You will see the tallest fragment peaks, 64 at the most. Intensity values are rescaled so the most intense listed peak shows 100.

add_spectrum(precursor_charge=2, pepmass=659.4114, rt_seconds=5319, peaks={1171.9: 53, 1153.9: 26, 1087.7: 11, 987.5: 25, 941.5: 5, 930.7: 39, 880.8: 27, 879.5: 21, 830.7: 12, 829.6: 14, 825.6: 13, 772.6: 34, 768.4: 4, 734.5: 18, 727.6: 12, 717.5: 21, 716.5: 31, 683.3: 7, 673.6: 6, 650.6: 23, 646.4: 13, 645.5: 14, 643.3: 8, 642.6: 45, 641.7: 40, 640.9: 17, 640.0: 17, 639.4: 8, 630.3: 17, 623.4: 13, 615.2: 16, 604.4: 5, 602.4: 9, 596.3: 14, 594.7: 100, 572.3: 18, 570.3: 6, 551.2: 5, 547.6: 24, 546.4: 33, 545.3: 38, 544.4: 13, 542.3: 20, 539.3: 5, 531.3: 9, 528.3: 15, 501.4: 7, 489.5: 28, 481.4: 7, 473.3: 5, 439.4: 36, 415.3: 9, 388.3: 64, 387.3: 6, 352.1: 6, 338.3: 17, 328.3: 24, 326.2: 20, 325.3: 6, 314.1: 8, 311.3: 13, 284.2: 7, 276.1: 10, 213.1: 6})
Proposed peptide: VIILYAVGTGAIK, leaning / VLILYAVGTGAIK, doubtful
Neutral mass: 1316.808 Da
Fragment assignments (first sequence): 326.2 b3; 388.3 y4; 439.4 b4; 489.5 y5; 528.3 y6-H2O; 546.4 y6; 602.4 b5; 645.5 y7; 650.6 p-H2O 2+; 673.6 b6; 716.5 y8; 772.6 b7; 829.6 b8; 879.5 y9; 930.7 b9; 987.5 b10; 1087.7 y11-H2O; 1153.9 b12-H2O; 1171.9 b12

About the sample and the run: The protease used was trypsin. Peptide fragmentation: CID. The fragment scans are low resolution (about ±0.5 m/z).